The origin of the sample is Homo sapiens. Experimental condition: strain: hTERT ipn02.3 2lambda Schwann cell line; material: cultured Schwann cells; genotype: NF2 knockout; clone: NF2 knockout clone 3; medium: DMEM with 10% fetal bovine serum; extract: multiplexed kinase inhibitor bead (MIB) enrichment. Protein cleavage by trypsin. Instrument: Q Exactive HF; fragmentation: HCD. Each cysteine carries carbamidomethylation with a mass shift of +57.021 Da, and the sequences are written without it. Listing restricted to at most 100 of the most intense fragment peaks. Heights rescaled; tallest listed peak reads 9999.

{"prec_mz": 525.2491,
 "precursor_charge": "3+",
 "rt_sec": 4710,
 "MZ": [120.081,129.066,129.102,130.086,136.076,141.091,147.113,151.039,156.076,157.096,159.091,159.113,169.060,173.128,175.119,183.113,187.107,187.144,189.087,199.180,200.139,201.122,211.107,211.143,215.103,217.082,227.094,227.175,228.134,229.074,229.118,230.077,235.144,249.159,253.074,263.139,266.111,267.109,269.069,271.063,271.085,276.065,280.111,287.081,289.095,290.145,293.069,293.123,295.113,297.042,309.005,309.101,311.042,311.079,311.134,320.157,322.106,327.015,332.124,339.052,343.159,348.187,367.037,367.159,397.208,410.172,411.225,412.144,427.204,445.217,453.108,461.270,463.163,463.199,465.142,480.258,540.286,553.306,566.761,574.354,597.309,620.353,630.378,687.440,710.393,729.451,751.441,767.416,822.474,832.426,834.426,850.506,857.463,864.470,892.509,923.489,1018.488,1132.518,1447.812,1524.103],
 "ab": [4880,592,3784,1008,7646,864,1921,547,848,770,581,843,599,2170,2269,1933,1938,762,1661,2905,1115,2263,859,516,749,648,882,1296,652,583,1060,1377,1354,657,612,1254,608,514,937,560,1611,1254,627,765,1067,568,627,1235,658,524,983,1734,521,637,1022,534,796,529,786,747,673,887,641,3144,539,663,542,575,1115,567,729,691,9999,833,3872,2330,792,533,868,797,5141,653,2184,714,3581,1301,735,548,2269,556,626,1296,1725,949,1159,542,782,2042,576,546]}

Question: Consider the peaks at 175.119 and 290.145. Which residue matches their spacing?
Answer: The gap is 115.026, which matches aspartate (D), residue mass 115.027.

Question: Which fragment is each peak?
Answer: y1 at 175.119, y2 at 290.145, y3 at 427.204, y4 at 540.286, y5 at 597.309, y6 at 710.393, y7 at 857.463, y9 at 1132.518, y9++ at 566.761, b2 at 228.134, b3 at 343.159, b2-NH3 at 211.107, a2 at 200.139, immonium F at 120.081

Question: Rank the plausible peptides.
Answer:
- LNDVDCFLGLHDR (prob. 99%)